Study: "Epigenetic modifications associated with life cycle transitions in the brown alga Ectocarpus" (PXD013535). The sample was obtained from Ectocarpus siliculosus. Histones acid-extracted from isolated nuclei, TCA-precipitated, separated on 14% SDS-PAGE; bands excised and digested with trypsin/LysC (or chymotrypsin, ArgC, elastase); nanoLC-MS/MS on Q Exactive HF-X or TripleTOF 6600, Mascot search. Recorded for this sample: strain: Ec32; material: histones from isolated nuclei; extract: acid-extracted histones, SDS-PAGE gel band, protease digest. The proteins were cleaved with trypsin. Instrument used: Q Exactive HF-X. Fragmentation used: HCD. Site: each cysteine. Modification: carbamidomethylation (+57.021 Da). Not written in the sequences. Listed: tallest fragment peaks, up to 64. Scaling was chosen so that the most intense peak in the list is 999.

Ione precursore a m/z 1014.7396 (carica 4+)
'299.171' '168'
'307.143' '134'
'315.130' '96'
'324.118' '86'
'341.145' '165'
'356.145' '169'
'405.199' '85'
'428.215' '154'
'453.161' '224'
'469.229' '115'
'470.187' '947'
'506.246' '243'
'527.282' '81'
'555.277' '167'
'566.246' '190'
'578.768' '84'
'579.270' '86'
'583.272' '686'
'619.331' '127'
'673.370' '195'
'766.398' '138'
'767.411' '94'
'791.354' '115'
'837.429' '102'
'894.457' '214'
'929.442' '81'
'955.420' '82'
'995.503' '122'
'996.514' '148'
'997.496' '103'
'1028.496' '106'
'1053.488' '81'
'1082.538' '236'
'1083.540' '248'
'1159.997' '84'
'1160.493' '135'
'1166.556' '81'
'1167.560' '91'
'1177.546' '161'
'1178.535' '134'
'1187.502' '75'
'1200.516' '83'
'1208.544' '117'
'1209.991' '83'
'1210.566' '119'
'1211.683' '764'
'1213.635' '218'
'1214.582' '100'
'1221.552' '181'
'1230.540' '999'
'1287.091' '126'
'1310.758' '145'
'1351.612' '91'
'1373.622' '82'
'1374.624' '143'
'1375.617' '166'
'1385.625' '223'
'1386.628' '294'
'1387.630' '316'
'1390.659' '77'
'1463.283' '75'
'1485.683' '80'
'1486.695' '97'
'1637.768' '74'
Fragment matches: 307.143 y2 +CK, 673.370 y6, 1211.683 y11, 1310.758 y12 +V, 894.457 y23^3+, 299.171 b3 +LGQ, 428.215 b4 +E, 527.282 b5 +V
Call: LGQEVDNAM[+15.9949]SAGADIVHFDVMDNHYVPNLTIGPLVCK - 50% or LGQEVDNAMSAGADIVHFDVM[+15.9949]DNHYVPNLTIGPLVCK - 40%
Positional isomers that this scan does not fully resolve.